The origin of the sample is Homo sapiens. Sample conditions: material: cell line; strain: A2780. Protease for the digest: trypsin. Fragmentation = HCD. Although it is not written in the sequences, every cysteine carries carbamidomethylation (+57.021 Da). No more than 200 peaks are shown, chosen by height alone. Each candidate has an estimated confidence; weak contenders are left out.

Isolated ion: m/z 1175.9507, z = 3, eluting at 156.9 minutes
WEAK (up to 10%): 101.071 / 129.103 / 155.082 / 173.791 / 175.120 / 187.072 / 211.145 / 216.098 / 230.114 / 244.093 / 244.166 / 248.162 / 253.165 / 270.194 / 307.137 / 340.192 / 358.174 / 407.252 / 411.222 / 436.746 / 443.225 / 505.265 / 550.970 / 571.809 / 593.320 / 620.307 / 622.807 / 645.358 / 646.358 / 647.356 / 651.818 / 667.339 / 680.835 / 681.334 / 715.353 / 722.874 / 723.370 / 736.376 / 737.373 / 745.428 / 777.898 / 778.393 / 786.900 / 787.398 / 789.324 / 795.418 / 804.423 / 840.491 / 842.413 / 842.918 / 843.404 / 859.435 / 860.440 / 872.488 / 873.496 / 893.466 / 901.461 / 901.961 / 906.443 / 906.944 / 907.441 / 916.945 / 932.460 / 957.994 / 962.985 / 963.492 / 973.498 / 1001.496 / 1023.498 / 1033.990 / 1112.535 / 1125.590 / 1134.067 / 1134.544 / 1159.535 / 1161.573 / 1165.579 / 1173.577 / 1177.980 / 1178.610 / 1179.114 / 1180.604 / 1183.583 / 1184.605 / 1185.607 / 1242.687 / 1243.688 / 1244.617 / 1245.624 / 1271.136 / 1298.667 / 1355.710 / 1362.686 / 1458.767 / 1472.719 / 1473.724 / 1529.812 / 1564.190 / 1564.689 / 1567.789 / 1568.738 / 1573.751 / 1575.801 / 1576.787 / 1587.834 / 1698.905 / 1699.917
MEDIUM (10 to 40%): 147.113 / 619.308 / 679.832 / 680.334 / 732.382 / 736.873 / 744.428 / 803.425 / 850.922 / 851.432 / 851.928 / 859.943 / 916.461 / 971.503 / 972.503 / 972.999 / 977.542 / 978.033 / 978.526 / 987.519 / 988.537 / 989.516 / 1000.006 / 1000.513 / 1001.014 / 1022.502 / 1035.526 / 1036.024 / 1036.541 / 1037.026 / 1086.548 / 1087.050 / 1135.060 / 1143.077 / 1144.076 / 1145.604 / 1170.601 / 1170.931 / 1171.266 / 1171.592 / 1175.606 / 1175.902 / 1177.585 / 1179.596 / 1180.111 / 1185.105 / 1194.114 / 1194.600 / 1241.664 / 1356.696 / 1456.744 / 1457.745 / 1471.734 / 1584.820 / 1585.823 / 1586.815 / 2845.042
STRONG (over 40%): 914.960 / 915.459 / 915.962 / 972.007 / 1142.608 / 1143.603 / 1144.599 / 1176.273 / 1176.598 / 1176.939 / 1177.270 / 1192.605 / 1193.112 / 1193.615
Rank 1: LRHTHVQDGEAGGITQQIGATNVPLEAINEQTK (high)
PTMs: none | Theoretical neutral mass: 3524.7972 Da | Precursor error: +9.4 ppm | Explained intensity: 56% | Backbone bonds with an ion: 27 of 32 | From protein: Eukaryotic translation initiation factor 5B (EIF5B, O60841) | Protein's organism: Homo sapiens | Measured neutral mass: 3524.830 Da | Residues whose order the peaks leave open: L1-R2, T4-H5, G9-E10, P24-L25
Fragment matches: 101.071 imm Q | 129.103 y1-18 | 147.113 y1 | 187.072 internal GE | 211.145 internal PL | 216.098 internal TN | 230.114 internal TQ | 244.093 internal QD | 248.162 y2 | 253.165 b2-17 | 270.194 b2 | 358.174 internal TQQ | 407.252 b3 | 411.222 internal PLEA | 436.746 b7(2+) | 505.265 y4 | 571.809 y10(2+) | 619.308 y5 | 620.307 y5 iso1 | 622.807 b11(2+) | 645.358 b5 | 679.832 b13(2+) | 680.334 b13(2+) iso1 | 680.835 b13(2+) iso2 | 681.334 b13(2+) iso3 | 715.353 y6-17 | 732.382 y6 | 736.376 b14(2+) | 736.873 b14(2+) iso1 | 737.373 b14(2+) iso2 | 744.428 b6 | 745.428 b6 iso1 | 777.898 b15-18(2+) | 778.393 b15-18(2+) iso1 | 786.900 b15(2+) | 787.398 b15(2+) iso1 | 803.425 y7 | 804.423 y7 iso1 | 842.413 b16-17(2+) | 842.918 b16-17(2+) iso1 | 850.922 b16(2+) | 872.488 b7 | 906.443 b17-17(2+) | 906.944 b17-17(2+) iso1 | 907.441 b17-17(2+) iso2 | 914.960 b17(2+) | 915.459 b17(2+) iso1 | 915.962 b17(2+) iso2 | 916.461 b17(2+) iso3 | 932.460 y8 | 962.985 b18-17(2+) | 963.492 b18-17(2+) iso1 | 971.503 b18(2+) | 972.007 b18(2+) iso1 | 972.503 b18(2+) iso2 | 972.999 b18(2+) iso3 | 987.519 b8 | 1000.006 b19(2+) | 1000.513 b19(2+) iso1 | 1001.014 b19(2+) iso2 | 1035.526 b20(2+) | 1036.024 b20(2+) iso1 | 1125.590 y10-17 | 1134.067 b22-18(2+) | 1134.544 b22-17(2+) | 1142.608 y10 | 1143.077 b22(2+) | 1143.603 y10 iso1 | 1144.599 y10 iso2 | 1145.604 y10 iso3 | 1173.577 b10 | 1183.583 b23-18(2+) | 1192.605 b23(2+) | 1193.112 b23(2+) iso1 | 1193.615 b23(2+) iso2 | 1194.114 b23(2+) iso3 | 1241.664 y11 | 1244.617 b11 | 1245.624 b11 iso1 | 1355.710 y12 | 1456.744 y13 | 1457.745 y13 iso1 | 1471.734 b14 | 1567.789 y15-17 | 1575.801 b30(2+) | 1584.820 y15 | 1585.823 y15 iso1 | 1586.815 y15 iso2